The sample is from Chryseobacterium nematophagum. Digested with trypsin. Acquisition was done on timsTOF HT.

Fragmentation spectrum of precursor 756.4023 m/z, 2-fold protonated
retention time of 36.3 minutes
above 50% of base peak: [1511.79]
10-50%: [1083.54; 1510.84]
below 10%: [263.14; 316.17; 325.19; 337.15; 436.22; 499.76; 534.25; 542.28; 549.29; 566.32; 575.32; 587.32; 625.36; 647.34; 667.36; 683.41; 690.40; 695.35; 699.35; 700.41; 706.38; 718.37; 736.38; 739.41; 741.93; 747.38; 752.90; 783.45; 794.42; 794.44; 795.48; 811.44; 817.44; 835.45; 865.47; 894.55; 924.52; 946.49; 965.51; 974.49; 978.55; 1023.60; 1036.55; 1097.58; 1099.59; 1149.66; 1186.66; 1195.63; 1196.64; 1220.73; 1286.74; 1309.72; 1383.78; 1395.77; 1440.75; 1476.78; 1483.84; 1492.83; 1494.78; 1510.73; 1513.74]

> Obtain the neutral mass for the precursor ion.
1510.790 Da; that is (m/z − 1.00728) times 2.

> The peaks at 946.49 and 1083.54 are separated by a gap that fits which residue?
The spacing of 137.05 matches histidine (H), whose residue mass is 137.06.

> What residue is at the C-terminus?
Lysine, written K.

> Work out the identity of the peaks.
534.25	y_5
647.34	y_6 +L
718.37	y_7 +A
817.44	y_8 +V
946.49	y_9 +E
1083.54	y_10 +H
542.28	y_10 2+
1196.64	y_11 +I
1309.72	y_12 +L
1440.75	y_13 +M
316.17	b_3 +AML
566.32	b_5 +IH
695.35	b_6 +E
794.42	b_7 +V
865.47	b_8 +A
978.55	b_9 +L
667.36	a_6
747.38	prec-H2O 2+
1511.79	prec

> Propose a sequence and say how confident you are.
- AMLIHEVALDTNGK (high)

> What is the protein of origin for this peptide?
Aminopeptidase N (D1632_07385, A0A3M7LBM9), residues 82 to 95.

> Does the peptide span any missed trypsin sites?
No, none.

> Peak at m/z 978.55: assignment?
The identity of the m/z 978.55 peak is b_9: the first 9 residues (AMLIHEVAL), charge 1+.

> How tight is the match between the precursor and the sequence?
The error is +5.7 ppm relative to the theoretical m/z of 756.3980.